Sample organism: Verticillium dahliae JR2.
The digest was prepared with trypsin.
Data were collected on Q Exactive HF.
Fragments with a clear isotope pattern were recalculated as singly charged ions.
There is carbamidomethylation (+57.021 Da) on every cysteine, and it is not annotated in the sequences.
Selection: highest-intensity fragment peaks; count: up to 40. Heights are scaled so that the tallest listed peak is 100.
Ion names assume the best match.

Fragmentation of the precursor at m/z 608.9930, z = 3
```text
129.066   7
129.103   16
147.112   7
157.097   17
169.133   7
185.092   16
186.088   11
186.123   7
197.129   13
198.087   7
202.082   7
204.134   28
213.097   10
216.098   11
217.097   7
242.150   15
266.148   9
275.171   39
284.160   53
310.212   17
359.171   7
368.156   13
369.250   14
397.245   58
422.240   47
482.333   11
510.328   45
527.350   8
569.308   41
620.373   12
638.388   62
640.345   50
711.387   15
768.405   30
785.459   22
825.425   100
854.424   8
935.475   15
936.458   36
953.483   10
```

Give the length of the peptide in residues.
It has 18 residues.

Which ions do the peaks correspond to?
- y1+, 147.112
- y2+, 204.134
- y3+, 275.171
- y4+, 422.240
- y5+, 569.308
- y6+, 640.345
- y7+, 711.387
- y8+, 768.405
- y9+, 825.425
- y10+, 953.483
- b2+, 185.092
- b3+, 284.160
- b4+, 397.245
- b5+, 510.328
- b6+, 638.388
- b7+, 785.459
- y1-H2O+, 129.103
- y2-H2O+, 186.123
- y10-NH3+, 936.458
- b3-H2O+, 266.148
- b6-H2O+, 620.373
- a2+, 157.097
- a4+, 369.250
- a5+, 482.333
- internal-GA, 129.066
- internal-PV-CO, 169.133
- internal-QG, 186.088
- internal-PV, 197.129
- internal-SQ-H2O, 198.087
- internal-SQ, 216.098
- internal-LQ, 242.150
- internal-PVI, 310.212

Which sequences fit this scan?
SPVILQFSQGGAAFFAGK (very strong)

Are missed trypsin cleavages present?
No missed sites.

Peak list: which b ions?
b2, b3, b4, b5, b6 and b7.

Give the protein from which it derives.
Fructose-bisphosphate aldolase (BJF96_g46, A0A2J8D910), residues 56 to 73.